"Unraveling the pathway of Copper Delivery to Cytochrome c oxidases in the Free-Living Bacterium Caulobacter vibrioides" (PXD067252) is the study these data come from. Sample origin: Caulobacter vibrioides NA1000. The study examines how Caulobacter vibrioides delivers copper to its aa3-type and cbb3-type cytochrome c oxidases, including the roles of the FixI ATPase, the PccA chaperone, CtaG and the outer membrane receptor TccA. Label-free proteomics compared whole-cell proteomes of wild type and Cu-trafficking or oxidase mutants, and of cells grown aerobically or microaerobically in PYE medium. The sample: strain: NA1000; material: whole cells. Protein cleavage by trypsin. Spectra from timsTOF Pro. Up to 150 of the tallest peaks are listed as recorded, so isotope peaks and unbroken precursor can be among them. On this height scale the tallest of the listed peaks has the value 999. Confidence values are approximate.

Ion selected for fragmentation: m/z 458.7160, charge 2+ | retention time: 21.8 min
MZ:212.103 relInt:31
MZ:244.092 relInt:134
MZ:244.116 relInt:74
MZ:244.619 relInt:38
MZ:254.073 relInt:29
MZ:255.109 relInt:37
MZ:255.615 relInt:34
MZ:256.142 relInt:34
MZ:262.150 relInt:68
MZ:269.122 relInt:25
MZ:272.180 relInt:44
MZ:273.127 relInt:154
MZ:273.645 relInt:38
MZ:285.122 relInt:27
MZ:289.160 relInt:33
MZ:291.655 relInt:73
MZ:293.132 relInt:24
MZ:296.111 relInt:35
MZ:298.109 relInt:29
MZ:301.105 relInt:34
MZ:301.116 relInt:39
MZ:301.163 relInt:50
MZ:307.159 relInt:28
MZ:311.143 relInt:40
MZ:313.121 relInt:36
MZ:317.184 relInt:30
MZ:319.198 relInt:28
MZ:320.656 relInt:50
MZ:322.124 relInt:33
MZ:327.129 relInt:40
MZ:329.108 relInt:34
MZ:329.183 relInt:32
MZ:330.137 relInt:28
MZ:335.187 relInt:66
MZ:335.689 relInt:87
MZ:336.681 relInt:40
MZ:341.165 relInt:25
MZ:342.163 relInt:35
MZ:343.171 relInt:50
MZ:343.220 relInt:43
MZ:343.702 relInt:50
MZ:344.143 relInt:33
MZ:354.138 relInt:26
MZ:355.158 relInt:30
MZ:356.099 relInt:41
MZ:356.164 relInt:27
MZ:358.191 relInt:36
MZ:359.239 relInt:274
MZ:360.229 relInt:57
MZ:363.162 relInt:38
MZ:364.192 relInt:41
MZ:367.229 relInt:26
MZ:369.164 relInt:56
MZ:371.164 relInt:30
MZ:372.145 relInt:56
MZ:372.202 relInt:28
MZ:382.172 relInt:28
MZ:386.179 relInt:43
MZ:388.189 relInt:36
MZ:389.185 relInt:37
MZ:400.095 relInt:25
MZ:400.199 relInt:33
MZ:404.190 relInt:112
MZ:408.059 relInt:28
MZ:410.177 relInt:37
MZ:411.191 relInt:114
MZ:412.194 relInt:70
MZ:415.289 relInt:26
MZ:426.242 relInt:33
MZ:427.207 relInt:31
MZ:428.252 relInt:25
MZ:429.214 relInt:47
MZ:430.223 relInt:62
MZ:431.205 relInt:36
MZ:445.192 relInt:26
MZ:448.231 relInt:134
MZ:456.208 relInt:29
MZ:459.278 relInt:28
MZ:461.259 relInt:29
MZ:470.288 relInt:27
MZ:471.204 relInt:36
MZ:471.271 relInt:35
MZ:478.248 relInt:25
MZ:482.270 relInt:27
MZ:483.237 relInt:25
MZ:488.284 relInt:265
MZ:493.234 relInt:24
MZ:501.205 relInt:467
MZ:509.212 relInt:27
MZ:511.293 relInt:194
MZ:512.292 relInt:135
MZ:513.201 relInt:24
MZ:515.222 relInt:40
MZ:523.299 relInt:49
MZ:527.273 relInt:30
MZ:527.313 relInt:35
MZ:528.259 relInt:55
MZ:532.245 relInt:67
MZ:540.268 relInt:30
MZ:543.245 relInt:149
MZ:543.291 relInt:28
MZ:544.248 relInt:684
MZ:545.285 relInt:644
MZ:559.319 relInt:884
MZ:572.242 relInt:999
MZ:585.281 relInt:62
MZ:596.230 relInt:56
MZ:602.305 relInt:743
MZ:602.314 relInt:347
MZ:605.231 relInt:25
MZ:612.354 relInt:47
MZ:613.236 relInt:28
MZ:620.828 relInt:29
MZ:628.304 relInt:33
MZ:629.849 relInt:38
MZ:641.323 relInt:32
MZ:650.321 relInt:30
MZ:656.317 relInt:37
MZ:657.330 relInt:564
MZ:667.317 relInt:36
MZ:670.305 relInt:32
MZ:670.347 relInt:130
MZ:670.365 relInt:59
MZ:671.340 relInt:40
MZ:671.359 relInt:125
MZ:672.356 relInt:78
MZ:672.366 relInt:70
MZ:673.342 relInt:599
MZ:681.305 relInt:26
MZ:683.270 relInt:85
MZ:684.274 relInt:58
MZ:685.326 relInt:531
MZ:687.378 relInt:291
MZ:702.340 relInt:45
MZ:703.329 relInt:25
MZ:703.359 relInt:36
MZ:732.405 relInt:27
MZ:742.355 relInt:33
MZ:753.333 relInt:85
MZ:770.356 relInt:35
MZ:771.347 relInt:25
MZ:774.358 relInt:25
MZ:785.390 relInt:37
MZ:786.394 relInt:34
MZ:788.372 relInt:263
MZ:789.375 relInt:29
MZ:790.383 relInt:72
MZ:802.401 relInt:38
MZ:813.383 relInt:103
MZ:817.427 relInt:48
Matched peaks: {"244.092": "b3", "262.150": "y2", "354.138": "b5-H2O", "372.145": "b5", "386.179": "y7-NH3++", "430.223": "y3-H2O", "431.205": "y3-NH3", "448.231": "y3", "527.273": "y4-H2O", "528.259": "y4-NH3", "545.285": "y4", "585.281": "y5-NH3", "602.305": "y5", "656.317": "y6-NH3", "673.342": "y6", "770.356": "y7-H2O", "771.347": "y7-NH3", "788.372": "y7", "789.375": "y7 M+1"}
Sequence: GADAGPWSR
Conf.: very high, 99%
Elemental formula: C39H57N13O13 | Theoretical neutral mass: 915.4199 Da | Backbone bonds with an ion: 6 of 8 | Protein match: Glutamate--cysteine ligase (CCNA_03527, A0A0H3CDJ0) | Species: Caulobacter vibrioides | Order not shown by the fragments: G1-A2, S8-R9
Another precursor seems to contribute: GGDRDAIQAEAIR (3+, m/z 457.90): y3 359.239, y4 488.284, b5 501.205, y5 559.319, b6 572.242, b7 685.326, y6 687.378, b8 813.383